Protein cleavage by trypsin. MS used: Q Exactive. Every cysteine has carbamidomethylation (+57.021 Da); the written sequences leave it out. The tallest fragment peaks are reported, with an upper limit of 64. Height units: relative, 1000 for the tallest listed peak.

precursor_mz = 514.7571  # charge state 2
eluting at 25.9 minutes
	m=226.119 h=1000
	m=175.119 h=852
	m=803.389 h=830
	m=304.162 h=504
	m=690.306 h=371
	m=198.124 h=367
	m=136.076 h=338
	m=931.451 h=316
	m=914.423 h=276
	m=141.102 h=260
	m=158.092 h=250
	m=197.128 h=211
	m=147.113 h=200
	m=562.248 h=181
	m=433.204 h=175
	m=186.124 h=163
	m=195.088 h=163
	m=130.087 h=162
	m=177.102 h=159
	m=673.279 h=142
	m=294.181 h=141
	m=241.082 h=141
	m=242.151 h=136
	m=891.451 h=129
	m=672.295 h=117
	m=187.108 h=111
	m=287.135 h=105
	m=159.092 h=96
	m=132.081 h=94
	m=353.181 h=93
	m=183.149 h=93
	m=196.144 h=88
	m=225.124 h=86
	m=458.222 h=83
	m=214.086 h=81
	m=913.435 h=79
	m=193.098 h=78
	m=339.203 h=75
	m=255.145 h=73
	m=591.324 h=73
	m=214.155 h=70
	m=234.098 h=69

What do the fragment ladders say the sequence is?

The precursor's neutral mass is 1027.500 Da, given m/z 514.7571 and charge 2+.

Reading the y ions from the C-terminus, with water plus a proton (19.018) as the start:
y1 175.119: +156.101 = R
y2 304.162: +129.043 = E
y3 433.204: +129.042 = E
y4 562.248: +129.044 = E
y5 690.306: +128.058 = Q
y6 803.389: +113.083 = L/I
y7 931.451: +128.062 = Q
From the final y ion to the full peptide (MH+): 97.06 = P

Start at 1.007 (a proton) and follow the b series from the N-terminus:
b2 226.119: +225.112 = possibly P + Q (order not shown)
b3 339.203: +113.084 = L/I

The matched sequence, PQLQEEER, has a theoretical mass of 1027.493 Da. The mass differences alone cannot distinguish L from I.

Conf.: 0.90
Fragment matches: y(1)-NH3 158.09, y(1) 175.12, a(2) 198.12, QL-CO internal 214.16, b(2) 226.12, QL internal 242.15, y(2)-NH3 287.14, y(2) 304.16, b(3) 339.20, y(3) 433.20, y(4) 562.25, y(5)-H2O 672.30, y(5)-NH3 673.28, y(5) 690.31, y(6) 803.39, y(7)-H2O 913.44, y(7)-NH3 914.42, y(7) 931.45